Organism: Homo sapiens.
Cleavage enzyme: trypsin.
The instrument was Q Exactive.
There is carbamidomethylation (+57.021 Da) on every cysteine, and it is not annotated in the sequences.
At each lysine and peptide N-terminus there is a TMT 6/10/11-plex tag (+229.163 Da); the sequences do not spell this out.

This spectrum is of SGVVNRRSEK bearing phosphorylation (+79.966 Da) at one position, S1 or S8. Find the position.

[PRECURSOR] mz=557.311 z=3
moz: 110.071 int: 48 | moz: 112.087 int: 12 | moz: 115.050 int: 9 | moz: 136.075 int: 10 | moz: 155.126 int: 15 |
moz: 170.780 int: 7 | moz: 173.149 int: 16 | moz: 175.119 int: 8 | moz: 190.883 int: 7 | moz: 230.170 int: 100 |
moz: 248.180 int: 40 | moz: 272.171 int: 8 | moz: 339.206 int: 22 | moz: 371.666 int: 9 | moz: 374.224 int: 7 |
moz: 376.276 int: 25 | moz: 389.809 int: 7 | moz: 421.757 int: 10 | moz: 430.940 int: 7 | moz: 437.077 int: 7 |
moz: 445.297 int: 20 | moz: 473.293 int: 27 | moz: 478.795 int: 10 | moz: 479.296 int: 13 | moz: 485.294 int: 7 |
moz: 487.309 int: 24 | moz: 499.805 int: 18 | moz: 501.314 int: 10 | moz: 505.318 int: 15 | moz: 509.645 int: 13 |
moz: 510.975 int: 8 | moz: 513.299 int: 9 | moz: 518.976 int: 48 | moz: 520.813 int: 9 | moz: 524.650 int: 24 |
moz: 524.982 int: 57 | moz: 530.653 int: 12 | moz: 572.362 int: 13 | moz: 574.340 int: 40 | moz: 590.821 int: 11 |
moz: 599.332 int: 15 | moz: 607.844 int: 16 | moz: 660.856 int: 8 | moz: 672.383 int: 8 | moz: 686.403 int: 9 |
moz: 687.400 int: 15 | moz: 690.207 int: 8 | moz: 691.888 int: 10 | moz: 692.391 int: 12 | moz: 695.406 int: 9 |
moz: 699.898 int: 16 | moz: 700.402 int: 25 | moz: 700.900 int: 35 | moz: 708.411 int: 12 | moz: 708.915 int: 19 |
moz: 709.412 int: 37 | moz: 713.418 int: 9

Modified at S8: SGVVNRRS(+79.97)EK. S8, not S1, is consistent with b3+ at 473.293, b7++ at 499.805 and b4+ at 572.362.

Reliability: confident, 99%
Peak identities: 112.087 -> imm R-NH3; 230.170 -> whole tag; 374.224 -> b2+; 376.276 -> y1+; 421.757 -> b6++; 445.297 -> a3+; 473.293 -> b3+; 487.309 -> y2-H2O+; 499.805 -> b7++; 505.318 -> y2+; 524.650 -> precursor-H3PO4+++; 572.362 -> b4+; 574.340 -> y3-H3PO4+; 686.403 -> b5+